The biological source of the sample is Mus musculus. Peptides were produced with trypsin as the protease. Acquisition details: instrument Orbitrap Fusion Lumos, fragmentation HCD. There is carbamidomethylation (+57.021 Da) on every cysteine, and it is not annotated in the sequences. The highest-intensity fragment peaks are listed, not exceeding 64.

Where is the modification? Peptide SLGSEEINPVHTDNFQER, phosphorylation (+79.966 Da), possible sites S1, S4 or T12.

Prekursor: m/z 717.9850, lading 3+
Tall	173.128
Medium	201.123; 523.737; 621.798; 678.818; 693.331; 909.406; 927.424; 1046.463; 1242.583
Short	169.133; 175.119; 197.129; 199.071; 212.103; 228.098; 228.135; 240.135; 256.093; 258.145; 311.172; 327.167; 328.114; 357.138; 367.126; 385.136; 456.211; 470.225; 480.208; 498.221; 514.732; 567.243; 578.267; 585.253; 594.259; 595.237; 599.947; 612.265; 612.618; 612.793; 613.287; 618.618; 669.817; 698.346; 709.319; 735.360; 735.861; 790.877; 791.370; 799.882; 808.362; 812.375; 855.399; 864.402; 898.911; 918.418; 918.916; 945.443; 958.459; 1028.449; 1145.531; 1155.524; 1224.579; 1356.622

The modification is on S4: SLGS(+79.97)EEINPVHTDNFQER. Putting the modification on S4 matches b2 at 201.123 and b3 at 258.145; putting it on S1 does not. Compatible with y7 at 909.406, y8 at 1046.463 and y10 at 1242.583: S4. Not compatible: T12.

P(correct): 99%
Marked peaks: 173.128 a2, 1046.463 y8, 927.424 y16-H3PO4++, 909.406 y7, 1242.583 y10, 621.798 y10++, 523.737 y8++, 678.818 y11++, 201.123 b2, 693.331 y5, 808.362 y6, 514.732 y8-H2O++, 613.287 y10-NH3++, 735.861 y12++ isotope, 1356.622 y11, 735.360 y12++, 799.882 y13++, 791.370 y13-NH3++, 175.119 y1, 1145.531 y9, 790.877 y13-H2O++, 812.375 b8-H3PO4, 898.911 y15-H3PO4++, 585.253 b6-H3PO4, 1028.449 y8-H2O, 669.817 y11-H2O++, 612.793 y10-H2O++, 864.402 y14++, 311.172 internal NPV, 327.167 b4-H3PO4, 169.133 internal PV-CO, 258.145 b3, 456.211 b5-H3PO4, 240.135 b3-H2O, 197.129 internal PV, 228.135 internal IN, 855.399 y14-H2O++, 1224.579 y10-H2O, 212.103 internal NP